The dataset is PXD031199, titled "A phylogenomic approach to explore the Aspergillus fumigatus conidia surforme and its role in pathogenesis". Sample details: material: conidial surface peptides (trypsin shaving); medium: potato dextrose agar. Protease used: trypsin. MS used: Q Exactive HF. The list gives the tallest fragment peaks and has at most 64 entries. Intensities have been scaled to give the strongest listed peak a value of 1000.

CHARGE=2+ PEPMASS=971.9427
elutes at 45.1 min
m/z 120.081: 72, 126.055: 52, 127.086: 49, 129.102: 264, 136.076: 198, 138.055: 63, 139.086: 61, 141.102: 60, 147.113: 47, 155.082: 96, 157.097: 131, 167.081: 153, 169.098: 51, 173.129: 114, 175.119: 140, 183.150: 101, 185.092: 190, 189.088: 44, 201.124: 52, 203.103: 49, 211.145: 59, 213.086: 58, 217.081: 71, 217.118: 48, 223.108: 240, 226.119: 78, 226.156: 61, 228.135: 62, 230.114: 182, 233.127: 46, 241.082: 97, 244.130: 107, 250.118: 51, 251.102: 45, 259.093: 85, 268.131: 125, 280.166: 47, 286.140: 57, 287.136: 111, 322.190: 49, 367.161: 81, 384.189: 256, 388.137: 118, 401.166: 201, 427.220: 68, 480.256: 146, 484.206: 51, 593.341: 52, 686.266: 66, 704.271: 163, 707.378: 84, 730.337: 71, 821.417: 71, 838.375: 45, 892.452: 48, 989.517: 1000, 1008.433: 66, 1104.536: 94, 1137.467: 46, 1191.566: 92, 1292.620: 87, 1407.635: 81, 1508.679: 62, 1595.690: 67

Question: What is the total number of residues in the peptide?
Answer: 18 residues in total.

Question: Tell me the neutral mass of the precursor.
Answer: By the relation M = (m/z − 1.00728) × 2, M is 1941.871 Da.

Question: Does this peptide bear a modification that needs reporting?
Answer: No, nothing to report.

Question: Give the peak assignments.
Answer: 175.119 y1+ +R, 322.190 y2+ +F, 480.256 y4+ +GT, 593.341 y5+ +L, 707.378 y6+ +N, 821.417 y7+ +N, 892.452 y8+ +A, 989.517 y9+ +P, 1104.536 y10+ +D, 1191.566 y11+ +S, 1292.620 y12+ +T, 1407.635 y13+ +D, 1508.679 y14+ +T, 251.102 b2+ +SY, 838.375 y16-NH3++, 223.108 a2+, 286.140 internal PST, 401.166 internal PSTD, 120.081 immonium F, 136.076 immonium Y

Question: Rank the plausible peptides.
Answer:
#1 SYPSTDTSDPANNLGTFR, probability 99%

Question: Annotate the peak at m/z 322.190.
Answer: You are looking at y2+ at m/z 322.190, which corresponds to the last 2 residues (FR), charge 1+.

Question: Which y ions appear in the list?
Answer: y1, y2, y4, y5, y6, y7, y8, y9, y10, y11, y12, y13 and y14.

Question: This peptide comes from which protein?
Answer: Uncharacterized protein (IFM46972_03282, A0A8H3RN37, Aspergillus udagawae), residues 654 to 671 (other genes whose proteins hold it: 3).

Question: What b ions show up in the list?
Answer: b2.